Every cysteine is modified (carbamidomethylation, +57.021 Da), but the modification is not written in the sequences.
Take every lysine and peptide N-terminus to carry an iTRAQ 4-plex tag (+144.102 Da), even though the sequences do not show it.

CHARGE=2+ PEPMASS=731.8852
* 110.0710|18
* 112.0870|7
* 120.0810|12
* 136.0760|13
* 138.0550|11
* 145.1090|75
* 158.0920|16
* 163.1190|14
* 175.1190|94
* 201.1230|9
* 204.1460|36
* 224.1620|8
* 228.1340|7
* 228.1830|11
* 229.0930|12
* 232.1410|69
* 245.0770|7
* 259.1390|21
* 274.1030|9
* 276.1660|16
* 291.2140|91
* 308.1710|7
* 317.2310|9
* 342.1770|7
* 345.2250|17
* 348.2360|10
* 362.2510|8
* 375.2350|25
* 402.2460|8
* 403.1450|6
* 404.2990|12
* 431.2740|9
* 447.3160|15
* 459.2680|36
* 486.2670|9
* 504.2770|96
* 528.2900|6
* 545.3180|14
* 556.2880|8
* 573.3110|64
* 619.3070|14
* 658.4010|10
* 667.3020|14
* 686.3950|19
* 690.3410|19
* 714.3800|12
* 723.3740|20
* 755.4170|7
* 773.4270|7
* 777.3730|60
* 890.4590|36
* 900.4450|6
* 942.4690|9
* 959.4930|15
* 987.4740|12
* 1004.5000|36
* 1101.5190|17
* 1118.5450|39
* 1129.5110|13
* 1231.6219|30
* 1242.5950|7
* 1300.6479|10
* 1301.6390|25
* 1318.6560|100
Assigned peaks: 112.0870 [R-17 immonium] | 145.1090 [intact tag] | 158.0920 [y1-17] | 175.1190 [y1] | 201.1230 [int(LS)] | 204.1460 [a1] | 228.1340 [int(LN)] | 229.0930 [int(NN)] | 232.1410 [b1] | 245.0770 [int(DE)] | 259.1390 [y2-17] | 274.1030 [int(SAD)] | 276.1660 [y2] | 317.2310 [a2] | 342.1770 [int(LNN)] | 345.2250 [b2] | 375.2350 [y3] | 403.1450 [int(SADE)] | 431.2740 [a3] | 459.2680 [b3] | 486.2670 [y4-18] | 504.2770 [y4] | 545.3180 [a4] | 556.2880 [b4-17] | 573.3110 [b4] | 619.3070 [y5] | 658.4010 [a5] | 686.3950 [b5] | 690.3410 [y6] | 723.3740 [prec-17^2] | 755.4170 [b6-18] | 773.4270 [b6] | 777.3730 [y7] | 890.4590 [y8] | 942.4690 [b8-17] | 959.4930 [b8] | 987.4740 [y9-17] | 1004.5000 [y9] | 1101.5190 [y10-17] | 1118.5450 [y10] | 1231.6219 [y11]
Possible peptides:
#1 SLNNLSADEVTR (prob. 99%)
Modified residues: only the fixed ones
Molecular formula: C57[13C]3H103N18[15N]O23
Precursor mass error: +0.9 ppm
Intensity explained: 70%
Termini: one end was not made by the enzyme
Order not shown by the fragments: none

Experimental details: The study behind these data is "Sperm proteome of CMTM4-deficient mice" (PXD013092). Taxon: Mus musculus. Conditions of this sample: material: sperm; itraq mix: Cmtm4 knockout and wild type. The sample was digested using trypsin. Spectrometer: Q Exactive.